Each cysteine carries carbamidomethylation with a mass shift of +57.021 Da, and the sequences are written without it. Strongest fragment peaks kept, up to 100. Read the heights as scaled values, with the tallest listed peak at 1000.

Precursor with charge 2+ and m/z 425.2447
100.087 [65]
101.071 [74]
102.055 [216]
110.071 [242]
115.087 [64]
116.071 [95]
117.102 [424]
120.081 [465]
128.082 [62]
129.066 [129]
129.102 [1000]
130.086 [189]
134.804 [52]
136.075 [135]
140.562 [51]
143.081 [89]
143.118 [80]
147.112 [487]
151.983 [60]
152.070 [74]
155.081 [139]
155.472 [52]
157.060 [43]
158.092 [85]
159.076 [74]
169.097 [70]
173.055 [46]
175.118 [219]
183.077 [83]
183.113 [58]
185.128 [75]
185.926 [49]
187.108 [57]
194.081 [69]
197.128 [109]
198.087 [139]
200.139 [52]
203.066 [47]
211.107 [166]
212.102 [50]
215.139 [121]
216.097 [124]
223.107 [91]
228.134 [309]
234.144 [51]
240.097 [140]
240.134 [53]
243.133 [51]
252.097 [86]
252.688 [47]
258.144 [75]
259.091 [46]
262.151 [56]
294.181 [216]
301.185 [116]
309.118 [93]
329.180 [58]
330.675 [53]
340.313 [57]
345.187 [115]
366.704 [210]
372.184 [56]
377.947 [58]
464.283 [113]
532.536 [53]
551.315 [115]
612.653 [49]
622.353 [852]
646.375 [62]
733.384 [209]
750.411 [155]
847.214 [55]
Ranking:
- VQASGLFK (0.99)
Formula: C39H64N10O11 | Error: -0.9 ppm | Bonds covered: 6 of 7 | Protein: Bm9218 (Bm9218, A0A0K0JYI2) | Location: 162-169 | Species: Brugia malayi | Neutral mass: 848.475 Da | Order not shown by the fragments: G5-L6
Assignments:
- y1, 147.112
- y2, 294.181
- y4, 464.283
- y5, 551.315
- y6, 622.353
- y7, 750.411
- b2, 228.134
- y1-H2O, 129.102
- y1-NH3, 130.086
- y7-NH3, 733.384
- y7-H2O++, 366.704
- b2-NH3, 211.107
- a2, 200.139
- int ASG-H2O, 198.087
- int ASG, 216.097
- int SGL-H2O, 240.134
- int SGL, 258.144
- int ASGL, 329.180
- immonium Q, 101.071
- immonium F, 120.081

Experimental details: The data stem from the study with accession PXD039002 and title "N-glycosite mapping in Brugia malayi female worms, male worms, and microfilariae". Organism(s): Brugia malayi. Sample conditions: material: whole worms; time: adult male; treatment: PNGase F deglycosylation in 18O water; extract: total tryptic peptides (no enrichment). Protease: trypsin. Acquisition instrument: Q Exactive.